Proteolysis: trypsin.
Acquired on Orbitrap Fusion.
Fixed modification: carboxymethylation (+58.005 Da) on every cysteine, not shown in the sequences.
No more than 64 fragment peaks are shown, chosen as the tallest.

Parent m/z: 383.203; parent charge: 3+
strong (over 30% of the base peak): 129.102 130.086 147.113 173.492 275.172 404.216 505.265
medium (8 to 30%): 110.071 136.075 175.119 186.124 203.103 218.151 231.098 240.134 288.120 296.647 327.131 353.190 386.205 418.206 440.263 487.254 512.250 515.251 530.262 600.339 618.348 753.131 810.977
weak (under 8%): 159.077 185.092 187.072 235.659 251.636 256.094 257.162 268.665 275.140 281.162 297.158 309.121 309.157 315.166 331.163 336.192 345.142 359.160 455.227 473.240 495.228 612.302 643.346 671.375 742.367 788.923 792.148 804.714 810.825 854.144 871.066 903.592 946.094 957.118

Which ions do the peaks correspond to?
147.113 → y1 +K
218.151 → y2 +A
275.172 → y3 +G
404.216 → y4 +E
505.265 → y5 +T
618.348 → y6 +L
186.124 → b2 +GK
315.166 → b3 +E
530.262 → b6 +GSA
643.346 → b7 +L
129.102 → y1-H2O
130.086 → y1-NH3
257.162 → y3-H2O
386.205 → y4-H2O
487.254 → y5-H2O
600.339 → y6-H2O
671.375 → y7-H2O
336.192 → y7-H2O^2
297.158 → b3-H2O
512.250 → b6-H2O
159.077 → int(SA)
187.072 → int(EG)
203.103 → int(TE-CO)
231.098 → int(TE)
288.120 → int(TEG)
345.142 → int(EGSA)
359.160 → int(TEGA)

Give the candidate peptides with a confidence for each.
- GKEGSALTEGAK (confidence 99%)

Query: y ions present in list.
y1, y2, y3, y4, y5 and y6.

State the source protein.
Band 4.1-like protein 3 (EPB41L3, Q9Y2J2), residues 891 to 902.

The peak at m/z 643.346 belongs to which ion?
The signal at m/z 643.346 is annotated b7: the first 7 residues (GKEGSAL), charge 1+.